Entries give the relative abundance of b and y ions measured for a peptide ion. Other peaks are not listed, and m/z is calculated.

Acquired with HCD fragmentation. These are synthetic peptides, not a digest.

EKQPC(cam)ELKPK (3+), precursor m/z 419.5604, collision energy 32
147.113, 19 <y_1+>
243.176, 5 <y_4++>
244.166, 100 <y_2+>
258.145, 3 <b_2+>
372.261, 27 <y_3+>
386.203, 9 <b_3+>
387.713, 7 <y_6++>
436.239, 50 <y_7++>
485.345, 21 <y_4+>
500.268, 1 <y_8++>
614.387, 27 <y_5+>
774.418, 19 <y_6+>
871.471, 6 <y_7+>

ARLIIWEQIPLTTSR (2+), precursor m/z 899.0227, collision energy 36
175.119, 100 <y_1+>
262.151, 12 <y_2+>
674.383, 64 <y_6+>
882.520, 31 <b_7+>
915.526, 19 <y_8+>
1010.578, 38 <b_8+>
1044.568, 33 <y_9+>
1123.662, 30 <b_9+>
1230.648, 51 <y_10+>
1343.732, 12 <y_11+>

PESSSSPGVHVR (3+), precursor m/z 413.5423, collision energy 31
175.119, 24 <y_1+>
206.127, 18 <y_3++>
227.103, 33 <b_2+>
255.661, 6 <y_4++>
274.187, 18 <y_2+>
284.172, 5 <y_5++>
314.135, 9 <b_3+>
332.698, 89 <y_6++>
376.214, 16 <y_7++>
401.167, 6 <b_4+>
411.246, 55 <y_3+>
419.730, 4 <y_8++>
463.246, 6 <y_9++>
488.199, 6 <b_5+>
506.762, 11 <y_10++>
510.315, 13 <y_4+>
567.336, 50 <y_5+>
571.283, 4 <y_11++>
575.231, 6 <b_6+>
664.389, 100 <y_6+>
729.305, 3 <b_8+>
751.421, 19 <y_7+>
838.453, 17 <y_8+>
925.485, 9 <y_9+>

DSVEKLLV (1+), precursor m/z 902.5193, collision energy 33
203.066, 12 <b_2+>
231.170, 2 <y_2+>
302.135, 33 <b_3+>
431.177, 47 <b_4+>
472.349, 17 <y_4+>
559.272, 17 <b_5+>
601.392, 4 <y_5+>
672.356, 100 <b_6+>
785.440, 26 <b_7+>
787.492, 11 <y_7+>

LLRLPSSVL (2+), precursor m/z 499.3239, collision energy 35
132.102, 34 <y_1+>
227.175, 2 <b_2+>
231.170, 11 <y_2+>
297.210, 3 <b_5++>
340.726, 2 <b_6++>
383.277, 10 <b_3+>
384.242, 6 <b_7++>
433.777, 2 <b_8++>
442.782, 2 <y_8++>
496.361, 10 <b_4+>
502.287, 1 <y_5+>
680.445, 11 <b_6+>
767.477, 100 <b_7+>
771.472, 9 <y_7+>
866.546, 37 <b_8+>
884.556, 4 <y_8+>

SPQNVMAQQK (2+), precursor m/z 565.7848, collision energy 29
147.113, 21 <y_1+>
185.092, 30 <b_2+>
275.171, 15 <y_2+>
313.151, 11 <b_3+>
403.230, 14 <y_3+>
427.194, 20 <b_4+>
473.742, 12 <y_8++>
474.267, 50 <y_4+>
522.269, 96 <y_9++>
526.262, 28 <b_5+>
605.308, 100 <y_5+>
657.302, 8 <b_6+>
704.376, 43 <y_6+>
728.340, 3 <b_7+>
818.419, 89 <y_7+>
946.477, 40 <y_8+>

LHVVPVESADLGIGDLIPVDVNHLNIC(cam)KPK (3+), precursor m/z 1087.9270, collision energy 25
244.166, 4 <y_2+>
251.150, 42 <b_2+>
350.219, 71 <b_3+>
449.287, 80 <b_4+>
751.896, 17 <b_15++>
767.414, 32 <y_13++>
808.438, 9 <b_16++>
864.980, 5 <b_17++>
1108.117, 6 <y_20++>
1160.631, 5 <b_11+>
1217.652, 5 <b_12+>
1222.672, 5 <y_10+>
1244.665, 5 <y_23++>
1309.186, 5 <y_24++>
1309.203, 5 <b_25++>
1407.247, 100 <y_26++>
1456.781, 17 <y_27++>
1502.785, 5 <b_15+>
1506.315, 17 <y_28++>
1533.821, 29 <y_13+>

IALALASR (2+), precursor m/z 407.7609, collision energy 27
175.119, 5 <y_1+>
185.128, 100 <b_2+>
223.640, 3 <y_4++>
259.158, 1 <y_5++>
262.151, 6 <y_2+>
298.213, 22 <b_3+>
315.700, 8 <y_6++>
333.188, 27 <y_3+>
351.219, 1 <y_7++>
369.250, 9 <b_4+>
446.272, 59 <y_4+>
517.309, 80 <y_5+>
553.371, 1 <b_6+>
630.393, 93 <y_6+>
701.430, 45 <y_7+>

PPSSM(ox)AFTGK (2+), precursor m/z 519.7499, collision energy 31
147.113, 15 <y_1+>
195.113, 5 <b_2+>
204.134, 30 <y_2+>
282.145, 5 <b_3+>
305.182, 18 <y_3+>
335.665, 1 <y_6++>
369.177, 3 <b_4+>
379.181, 1 <y_7++>
422.697, 1 <y_8++>
452.250, 6 <y_4+>
471.223, 100 <y_9++>
516.212, 4 <b_5+>
523.287, 6 <y_5+>
587.249, 11 <b_6+>
670.323, 7 <y_6+>
734.318, 10 <b_7+>
757.355, 11 <y_7+>
835.365, 7 <b_8+>
844.387, 26 <y_8+>
892.387, 3 <b_9+>
941.440, 46 <y_9+>

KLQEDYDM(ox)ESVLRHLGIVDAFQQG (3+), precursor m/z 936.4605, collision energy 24
204.098, 6 <y_2+>
332.156, 4 <y_3+>
479.225, 2 <y_4+>
550.262, 2 <y_5+>
614.314, 2 <b_5+>
665.289, 1 <y_6+>
777.378, 7 <b_6+>
880.917, 3 <b_14++>
892.405, 3 <b_7+>
937.459, 100 <b_15++>
1022.512, 5 <b_17++>
1072.046, 3 <b_18++>
1129.560, 5 <b_19++>
1165.078, 5 <b_20++>
1238.612, 7 <b_21++>
1283.598, 2 <y_22++>
1302.642, 10 <b_22++>

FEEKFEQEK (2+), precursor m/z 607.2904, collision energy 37
147.113, 40 <y_1+>
276.155, 24 <y_2+>
277.118, 100 <b_2+>
340.666, 1 <y_5++>
404.214, 24 <y_3+>
404.714, 12 <y_6++>
405.687, 1 <b_6++>
406.161, 13 <b_3+>
469.235, 6 <y_7++>
533.257, 37 <y_4+>
533.756, 5 <y_8++>
534.256, 21 <b_4+>
680.325, 67 <y_5+>
681.324, 23 <b_5+>
808.420, 28 <y_6+>
810.367, 6 <b_6+>
937.463, 30 <y_7+>
1066.505, 11 <y_8+>

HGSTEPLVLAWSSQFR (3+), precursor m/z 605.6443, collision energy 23
175.119, 11 <y_1+>
192.087, 4 <b_4++>
305.135, 11 <b_6++>
322.187, 14 <y_2+>
361.677, 14 <b_7++>
405.698, 19 <y_6++>
411.211, 70 <b_8++>
441.217, 10 <y_7++>
450.246, 9 <y_3+>
467.753, 88 <b_9++>
497.759, 8 <y_8++>
503.272, 50 <b_10++>
512.210, 11 <b_5+>
537.278, 31 <y_4+>
547.293, 6 <y_9++>
596.311, 21 <b_11++>
624.310, 65 <y_5+>
639.828, 11 <b_12++>
722.347, 44 <b_7+>
810.389, 100 <y_6+>
821.415, 90 <b_8+>
881.426, 47 <y_7+>
934.499, 23 <b_9+>
994.510, 27 <y_8+>
1005.536, 41 <b_10+>
1093.579, 6 <y_9+>